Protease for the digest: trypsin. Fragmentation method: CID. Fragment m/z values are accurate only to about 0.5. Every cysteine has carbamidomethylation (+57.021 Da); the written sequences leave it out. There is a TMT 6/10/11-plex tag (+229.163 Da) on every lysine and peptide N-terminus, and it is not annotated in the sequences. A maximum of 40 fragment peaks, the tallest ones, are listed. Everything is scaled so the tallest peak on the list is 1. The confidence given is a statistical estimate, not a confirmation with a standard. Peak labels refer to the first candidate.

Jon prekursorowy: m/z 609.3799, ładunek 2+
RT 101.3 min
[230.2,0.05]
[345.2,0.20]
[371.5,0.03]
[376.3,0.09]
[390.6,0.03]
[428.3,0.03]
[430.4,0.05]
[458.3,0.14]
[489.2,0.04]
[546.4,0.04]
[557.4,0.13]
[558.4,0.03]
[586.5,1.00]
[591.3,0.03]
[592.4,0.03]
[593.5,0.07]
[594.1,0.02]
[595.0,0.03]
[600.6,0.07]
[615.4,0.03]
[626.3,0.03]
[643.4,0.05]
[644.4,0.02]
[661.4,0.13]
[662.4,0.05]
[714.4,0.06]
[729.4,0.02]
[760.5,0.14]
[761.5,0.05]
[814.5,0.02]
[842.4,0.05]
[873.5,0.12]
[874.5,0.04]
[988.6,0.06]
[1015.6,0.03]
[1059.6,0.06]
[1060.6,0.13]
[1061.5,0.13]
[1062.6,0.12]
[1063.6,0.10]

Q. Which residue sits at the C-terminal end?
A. Lysine, i.e. K.

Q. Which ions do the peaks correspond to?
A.
ion	m/z
y1 +K	376.3
y2 +L	489.2
y3 +G	546.4
y4 +S(fo)	661.4
y5 +V	760.5
y6 +I	873.5
b1 +D	345.2
b2 +I	458.3
b3 +V	557.4
b5 +S(fo)G	729.4
b6 +L	842.4
y4-H2O	643.4
a2	430.4
a6	814.5
b3 iso1	558.4
y4 iso1	662.4
y5 iso1	761.5
y6 iso1	874.5

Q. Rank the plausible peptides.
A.
1) DIVS(fo)GLK (prob. 85%)

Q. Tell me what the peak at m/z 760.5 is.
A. m/z 760.5 is assigned as y5, that is, the last 5 residues (VSGLK), charge 1+.

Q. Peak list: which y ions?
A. y1, y2, y3, y4, y5 and y6.